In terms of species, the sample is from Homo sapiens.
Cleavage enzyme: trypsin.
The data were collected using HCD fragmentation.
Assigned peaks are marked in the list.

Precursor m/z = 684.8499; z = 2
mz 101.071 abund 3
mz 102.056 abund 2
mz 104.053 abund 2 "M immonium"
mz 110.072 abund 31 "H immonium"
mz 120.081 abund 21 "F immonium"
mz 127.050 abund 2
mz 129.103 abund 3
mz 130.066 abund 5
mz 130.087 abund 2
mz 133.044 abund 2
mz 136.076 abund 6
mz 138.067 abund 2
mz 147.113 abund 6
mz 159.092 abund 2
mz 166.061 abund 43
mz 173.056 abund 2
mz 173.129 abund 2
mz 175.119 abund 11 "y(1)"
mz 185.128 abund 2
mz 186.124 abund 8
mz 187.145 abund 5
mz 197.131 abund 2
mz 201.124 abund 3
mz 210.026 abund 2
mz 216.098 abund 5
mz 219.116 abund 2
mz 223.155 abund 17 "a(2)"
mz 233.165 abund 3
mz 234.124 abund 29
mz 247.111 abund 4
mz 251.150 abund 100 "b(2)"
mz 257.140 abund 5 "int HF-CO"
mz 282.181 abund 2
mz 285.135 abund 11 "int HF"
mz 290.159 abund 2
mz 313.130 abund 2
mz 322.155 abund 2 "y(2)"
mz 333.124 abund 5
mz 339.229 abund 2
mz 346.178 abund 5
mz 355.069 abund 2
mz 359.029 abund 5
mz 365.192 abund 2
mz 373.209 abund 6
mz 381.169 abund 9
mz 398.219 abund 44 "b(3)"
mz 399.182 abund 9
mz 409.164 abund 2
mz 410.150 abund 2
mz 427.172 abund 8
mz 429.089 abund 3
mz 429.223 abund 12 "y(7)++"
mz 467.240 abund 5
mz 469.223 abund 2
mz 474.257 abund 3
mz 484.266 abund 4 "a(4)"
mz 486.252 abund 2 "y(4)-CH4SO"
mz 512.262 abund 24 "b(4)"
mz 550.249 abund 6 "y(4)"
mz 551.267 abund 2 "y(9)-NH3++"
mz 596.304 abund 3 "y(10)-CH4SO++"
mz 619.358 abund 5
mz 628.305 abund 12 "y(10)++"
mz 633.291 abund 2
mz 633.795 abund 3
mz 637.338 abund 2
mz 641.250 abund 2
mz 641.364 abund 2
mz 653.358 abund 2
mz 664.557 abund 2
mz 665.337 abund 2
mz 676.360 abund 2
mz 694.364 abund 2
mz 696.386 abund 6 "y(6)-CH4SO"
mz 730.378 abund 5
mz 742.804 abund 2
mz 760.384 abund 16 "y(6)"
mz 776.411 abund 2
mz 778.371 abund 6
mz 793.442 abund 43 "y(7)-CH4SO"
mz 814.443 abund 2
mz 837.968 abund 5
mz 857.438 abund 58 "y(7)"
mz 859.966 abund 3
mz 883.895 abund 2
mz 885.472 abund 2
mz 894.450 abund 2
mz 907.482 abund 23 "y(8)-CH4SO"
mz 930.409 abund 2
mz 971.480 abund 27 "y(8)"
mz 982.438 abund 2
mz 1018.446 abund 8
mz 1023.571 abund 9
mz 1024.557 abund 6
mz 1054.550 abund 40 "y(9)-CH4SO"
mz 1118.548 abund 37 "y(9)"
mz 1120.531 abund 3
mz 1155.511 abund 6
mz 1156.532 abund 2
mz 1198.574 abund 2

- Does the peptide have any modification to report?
  Yes, namely oxidation on M10.

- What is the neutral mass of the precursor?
  1367.685 Da, the result of (m/z minus 1.00728) times 2.

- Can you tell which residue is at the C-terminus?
  It is arginine (R).

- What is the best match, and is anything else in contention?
  IHFNPPLPMM[+15.9949]R, 90%; else IHFNPPLPM[+15.9949]MR, 10%
The fragments leave the site open.

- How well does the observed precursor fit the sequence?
  Error +0.7 ppm vs. calculated m/z 684.8494.

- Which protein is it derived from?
  Amine oxidase [flavin-containing] B (MAOB, P27338), residues 272 to 282.

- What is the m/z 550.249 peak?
  The signal at m/z 550.249 corresponds to y(4), namely the last 4 residues (PMMR), charge 1+.